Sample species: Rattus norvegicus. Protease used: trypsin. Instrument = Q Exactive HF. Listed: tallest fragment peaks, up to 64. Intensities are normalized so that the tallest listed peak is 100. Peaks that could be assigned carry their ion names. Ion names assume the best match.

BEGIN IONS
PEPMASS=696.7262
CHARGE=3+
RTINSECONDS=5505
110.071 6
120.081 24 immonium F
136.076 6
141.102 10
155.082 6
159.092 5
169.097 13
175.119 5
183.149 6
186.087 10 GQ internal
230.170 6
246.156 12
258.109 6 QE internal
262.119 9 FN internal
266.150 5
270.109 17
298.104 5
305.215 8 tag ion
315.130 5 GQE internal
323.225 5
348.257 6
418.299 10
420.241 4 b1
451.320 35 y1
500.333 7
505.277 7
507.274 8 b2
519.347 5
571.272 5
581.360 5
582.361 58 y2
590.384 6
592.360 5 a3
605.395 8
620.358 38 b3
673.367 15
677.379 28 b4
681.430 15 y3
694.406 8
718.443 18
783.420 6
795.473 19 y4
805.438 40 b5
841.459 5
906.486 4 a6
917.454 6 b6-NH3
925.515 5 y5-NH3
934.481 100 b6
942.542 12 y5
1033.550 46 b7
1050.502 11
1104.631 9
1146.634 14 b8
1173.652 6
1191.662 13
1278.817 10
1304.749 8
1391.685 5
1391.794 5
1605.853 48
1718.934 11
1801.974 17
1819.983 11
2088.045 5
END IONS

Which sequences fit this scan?
(tmtpro)-DSLGQEVLFNVMK(tmtpro) (0.99)